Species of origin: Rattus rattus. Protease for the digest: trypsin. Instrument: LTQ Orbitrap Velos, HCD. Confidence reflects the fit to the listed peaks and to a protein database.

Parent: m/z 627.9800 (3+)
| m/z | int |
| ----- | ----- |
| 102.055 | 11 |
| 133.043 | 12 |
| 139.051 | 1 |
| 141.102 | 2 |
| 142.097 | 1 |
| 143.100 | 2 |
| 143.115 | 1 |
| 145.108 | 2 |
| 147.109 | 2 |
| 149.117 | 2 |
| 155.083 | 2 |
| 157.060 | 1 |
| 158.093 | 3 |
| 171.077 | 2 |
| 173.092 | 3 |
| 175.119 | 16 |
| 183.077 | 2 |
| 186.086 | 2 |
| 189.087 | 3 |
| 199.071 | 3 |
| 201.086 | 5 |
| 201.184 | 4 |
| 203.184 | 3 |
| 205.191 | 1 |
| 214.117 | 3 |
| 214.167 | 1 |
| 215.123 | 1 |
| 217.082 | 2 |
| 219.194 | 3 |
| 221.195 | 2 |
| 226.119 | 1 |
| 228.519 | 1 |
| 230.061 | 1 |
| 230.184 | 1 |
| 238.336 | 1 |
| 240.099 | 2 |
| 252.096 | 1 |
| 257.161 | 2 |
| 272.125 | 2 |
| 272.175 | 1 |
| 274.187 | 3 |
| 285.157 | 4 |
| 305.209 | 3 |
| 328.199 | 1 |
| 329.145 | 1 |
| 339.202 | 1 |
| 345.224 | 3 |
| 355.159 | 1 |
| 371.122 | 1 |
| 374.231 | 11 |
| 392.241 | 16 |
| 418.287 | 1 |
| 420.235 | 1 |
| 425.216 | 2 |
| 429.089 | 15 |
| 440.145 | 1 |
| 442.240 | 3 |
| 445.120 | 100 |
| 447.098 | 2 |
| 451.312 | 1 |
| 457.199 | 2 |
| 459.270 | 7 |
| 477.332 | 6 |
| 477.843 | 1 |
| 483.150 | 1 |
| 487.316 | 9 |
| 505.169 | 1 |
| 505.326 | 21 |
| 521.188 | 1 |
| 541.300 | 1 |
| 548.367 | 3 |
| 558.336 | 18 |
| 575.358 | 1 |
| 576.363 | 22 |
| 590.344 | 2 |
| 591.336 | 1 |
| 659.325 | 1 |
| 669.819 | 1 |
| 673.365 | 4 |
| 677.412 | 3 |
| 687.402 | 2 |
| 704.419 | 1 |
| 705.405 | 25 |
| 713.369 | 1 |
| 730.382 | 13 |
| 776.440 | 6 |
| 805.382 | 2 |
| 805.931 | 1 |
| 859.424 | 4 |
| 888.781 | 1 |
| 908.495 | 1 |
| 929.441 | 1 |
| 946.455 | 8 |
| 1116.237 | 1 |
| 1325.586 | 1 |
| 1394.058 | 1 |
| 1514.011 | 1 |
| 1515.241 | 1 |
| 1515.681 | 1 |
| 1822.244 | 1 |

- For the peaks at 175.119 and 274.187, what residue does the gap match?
  Gap 99.068: valine (V), residue mass 99.068.

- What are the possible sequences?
  (+304.21)-SLAEAC(+57.02)SEGDVNAVR - near certain

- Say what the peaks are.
  b4 705.405; b3 576.363; b2 505.326; y5 558.336; b1 392.241; y1 175.119; y7 730.382; C(cam) immonium 133.043; E immonium 102.055; b2-H2O 487.316; y9 946.455; y4 459.270; b5 776.440; a2 477.332; int. AE 201.086; y8 859.424; int. VNA 285.157; y6 673.365; y2 274.187; y3 345.224; a4 677.412; y1-NH3 158.093; int. SE-CO 189.087; y4-NH3 442.240; a3 548.367; int. SE-H2O 199.071; intact tag 305.209; int. VN 214.117; int. AE-CO 173.092; y2-NH3 257.161; int. SE 217.082; int. NA 186.086; int. AE-H2O 183.077; int. AEA 272.125; b4-H2O 687.402; int. DVN 329.145; y3-NH3 328.199; y5-NH3 541.300; y9-NH3 929.441; y7-NH3 713.369

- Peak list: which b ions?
  b1, b2, b3, b4 and b5.

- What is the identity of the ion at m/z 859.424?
  The identity of the m/z 859.424 peak is y8: the last 8 residues (EGDVNAVR), charge 1+.

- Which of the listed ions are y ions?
  y1, y2, y3, y4, y5, y6, y7, y8 and y9.

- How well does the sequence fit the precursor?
  The error is -1.2 ppm, given a calculated m/z of 627.9808.